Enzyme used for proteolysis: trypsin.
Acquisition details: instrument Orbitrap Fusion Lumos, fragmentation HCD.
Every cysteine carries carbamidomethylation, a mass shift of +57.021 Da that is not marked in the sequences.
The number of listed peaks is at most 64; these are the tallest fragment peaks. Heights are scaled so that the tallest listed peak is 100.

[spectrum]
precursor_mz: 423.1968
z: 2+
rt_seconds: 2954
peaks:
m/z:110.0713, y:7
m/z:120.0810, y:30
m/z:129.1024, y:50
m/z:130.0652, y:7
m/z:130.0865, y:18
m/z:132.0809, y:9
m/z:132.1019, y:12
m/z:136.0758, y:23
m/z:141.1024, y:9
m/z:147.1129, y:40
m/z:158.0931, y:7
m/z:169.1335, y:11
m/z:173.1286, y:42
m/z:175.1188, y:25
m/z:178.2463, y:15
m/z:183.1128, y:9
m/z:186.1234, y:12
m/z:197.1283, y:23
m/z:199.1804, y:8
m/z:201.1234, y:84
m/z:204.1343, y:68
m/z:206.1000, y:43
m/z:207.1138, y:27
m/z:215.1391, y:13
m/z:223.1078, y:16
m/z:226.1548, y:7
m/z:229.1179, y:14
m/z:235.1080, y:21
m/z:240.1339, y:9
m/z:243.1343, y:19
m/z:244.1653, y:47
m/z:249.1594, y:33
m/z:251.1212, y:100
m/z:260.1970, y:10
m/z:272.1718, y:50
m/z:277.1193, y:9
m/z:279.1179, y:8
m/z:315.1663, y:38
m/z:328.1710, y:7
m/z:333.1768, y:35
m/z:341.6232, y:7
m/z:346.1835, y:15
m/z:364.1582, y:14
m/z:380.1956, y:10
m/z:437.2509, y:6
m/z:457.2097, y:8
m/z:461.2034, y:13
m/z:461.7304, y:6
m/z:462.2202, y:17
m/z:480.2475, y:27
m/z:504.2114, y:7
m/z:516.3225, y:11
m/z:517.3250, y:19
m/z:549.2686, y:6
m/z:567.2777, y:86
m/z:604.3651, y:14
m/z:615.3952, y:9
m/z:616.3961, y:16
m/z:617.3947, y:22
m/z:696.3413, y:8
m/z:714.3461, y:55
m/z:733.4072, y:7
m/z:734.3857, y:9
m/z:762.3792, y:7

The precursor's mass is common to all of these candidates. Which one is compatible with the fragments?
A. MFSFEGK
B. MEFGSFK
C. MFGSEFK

A, that is, MFSFEGK. Count the b and y ions that match: 7 for A, 2 for B and 4 for C.

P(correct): 0.99
Annotation: 120.0810 imm. F | 129.1024 y1-H2O | 130.0865 y1-NH3 | 147.1129 y1 | 186.1234 y2-H2O | 204.1343 y2 | 251.1212 a2 | 279.1179 b2 | 315.1663 y3-H2O | 333.1768 y3 | 480.2475 y4 | 549.2686 y5-H2O | 567.2777 y5 | 696.3413 y6-H2O | 714.3461 y6